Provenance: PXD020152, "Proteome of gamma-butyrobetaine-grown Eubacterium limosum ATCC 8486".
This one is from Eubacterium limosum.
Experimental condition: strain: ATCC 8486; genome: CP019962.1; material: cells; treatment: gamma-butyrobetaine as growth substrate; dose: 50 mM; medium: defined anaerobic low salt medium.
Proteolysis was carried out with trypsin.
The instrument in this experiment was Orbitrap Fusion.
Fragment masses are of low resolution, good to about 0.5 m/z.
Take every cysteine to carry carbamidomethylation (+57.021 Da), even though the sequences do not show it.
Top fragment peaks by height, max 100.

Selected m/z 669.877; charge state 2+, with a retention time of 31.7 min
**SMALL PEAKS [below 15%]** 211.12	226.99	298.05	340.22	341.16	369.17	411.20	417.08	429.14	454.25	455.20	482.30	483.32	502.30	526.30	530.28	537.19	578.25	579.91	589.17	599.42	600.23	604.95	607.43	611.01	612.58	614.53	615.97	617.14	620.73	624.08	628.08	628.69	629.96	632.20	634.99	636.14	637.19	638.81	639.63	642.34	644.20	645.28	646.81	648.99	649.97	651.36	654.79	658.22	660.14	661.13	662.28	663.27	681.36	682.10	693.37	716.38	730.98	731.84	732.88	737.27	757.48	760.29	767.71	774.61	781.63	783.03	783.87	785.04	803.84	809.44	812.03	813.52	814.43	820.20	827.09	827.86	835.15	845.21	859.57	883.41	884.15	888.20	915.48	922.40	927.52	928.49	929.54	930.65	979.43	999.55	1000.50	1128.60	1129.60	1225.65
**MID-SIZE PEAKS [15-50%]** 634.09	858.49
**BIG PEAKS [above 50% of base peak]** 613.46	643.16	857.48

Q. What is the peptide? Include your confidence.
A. IPEAAPVMLIER
P(correct): 99%

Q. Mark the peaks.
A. 340.22 is b3; 411.20 is b4; 454.25 is a5; 482.30 is b5; 483.32 is b5+i; 530.28 is y4; 613.46 is y11²⁺; 661.13 is p-H2O²⁺; 857.48 is y7; 858.49 is y7+i; 928.49 is y8; 929.54 is y8+i; 999.55 is y9; 1000.50 is y9+i; 1128.60 is y10; 1129.60 is y10+i

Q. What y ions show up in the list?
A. y4, y7, y8, y9, y10 and y11.

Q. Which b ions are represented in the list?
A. b3, b4 and b5.

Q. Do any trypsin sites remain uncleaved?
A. Missed sites: 0.

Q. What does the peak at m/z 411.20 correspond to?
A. It is b4 at m/z 411.20: the first 4 residues (IPEA), charge 1+.